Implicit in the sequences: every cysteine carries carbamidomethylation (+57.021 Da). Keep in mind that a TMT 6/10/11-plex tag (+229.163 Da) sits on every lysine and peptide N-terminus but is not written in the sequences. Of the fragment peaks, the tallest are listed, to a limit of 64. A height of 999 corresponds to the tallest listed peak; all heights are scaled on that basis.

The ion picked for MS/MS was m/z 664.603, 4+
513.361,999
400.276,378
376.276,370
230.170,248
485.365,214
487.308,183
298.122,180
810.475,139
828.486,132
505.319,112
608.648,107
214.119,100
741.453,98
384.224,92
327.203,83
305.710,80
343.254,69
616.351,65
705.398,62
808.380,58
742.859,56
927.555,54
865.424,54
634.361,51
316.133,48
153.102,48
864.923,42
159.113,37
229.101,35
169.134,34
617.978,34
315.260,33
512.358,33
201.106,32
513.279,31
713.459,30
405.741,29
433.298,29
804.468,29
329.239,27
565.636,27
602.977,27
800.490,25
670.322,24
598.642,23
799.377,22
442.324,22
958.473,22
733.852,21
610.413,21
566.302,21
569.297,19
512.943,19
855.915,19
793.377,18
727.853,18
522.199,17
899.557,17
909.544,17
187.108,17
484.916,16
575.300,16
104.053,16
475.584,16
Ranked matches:
1) LGIPMSVLMGANIASEVAEEK plus a calcium ion in place of two protons (+37.947 Da), site not determined - 90%
Organism: Mus musculus
Annotation:
513.361,999 = b_3
400.276,378 = b_2
376.276,370 = y_1
230.170,248 = cleaved tag
485.365,214 = a_3
487.308,183 = y_2-18
298.122,180 = internal PMS-18
810.475,139 = b_6-18
828.486,132 = b_6
505.319,112 = y_2
608.648,107 = ?
214.119,100 = ?
741.453,98 = b_5
384.224,92 = ?
327.203,83 = ?
305.710,80 = ?
343.254,69 = b_1
616.351,65 = y_3-18
705.398,62 = y_4
808.380,58 = y_13^2
742.859,56 = y_12^2
927.555,54 = b_7
865.424,54 = y_14^2 iso1
634.361,51 = y_3
316.133,48 = internal PMS
153.102,48 = ?
864.923,42 = y_14^2
159.113,37 = internal SV-28
229.101,35 = internal PM
169.134,34 = ?
617.978,34 = ?
315.260,33 = a_1
512.358,33 = ?
201.106,32 = internal PM-28
513.279,31 = ?
713.459,30 = a_5
405.741,29 = ?
433.298,29 = ?
804.468,29 = y_5
329.239,27 = ?
565.636,27 = ?
602.977,27 = ?
800.490,25 = a_6
670.322,24 = y_10-17^2
598.642,23 = ?
799.377,22 = y_13-18^2
442.324,22 = ?
958.473,22 = ?
733.852,21 = y_12-18^2
610.413,21 = b_4
566.302,21 = ?
569.297,19 = ?
512.943,19 = ?
855.915,19 = y_14-18^2
793.377,18 = ?
727.853,18 = ?
522.199,17 = ?
899.557,17 = a_7
909.544,17 = b_7-18
187.108,17 = internal SV
484.916,16 = ?
575.300,16 = ?
104.053,16 = immonium M
475.584,16 = ?

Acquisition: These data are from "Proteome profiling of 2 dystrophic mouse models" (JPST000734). This sample is of Mus musculus origin. Sample details: strain: C57BL/6 background; material: tibialis anterior muscle; health: mixed: healthy and Duchenne muscular dystrophy models; time: 80 weeks of age; multiplexed genotypes: wild type, mdx, mdx52 (3 mice each); fraction: IEF fraction 44. enzyme=trypsin. The spectra come from Q Exactive, and fragmentation was by HCD.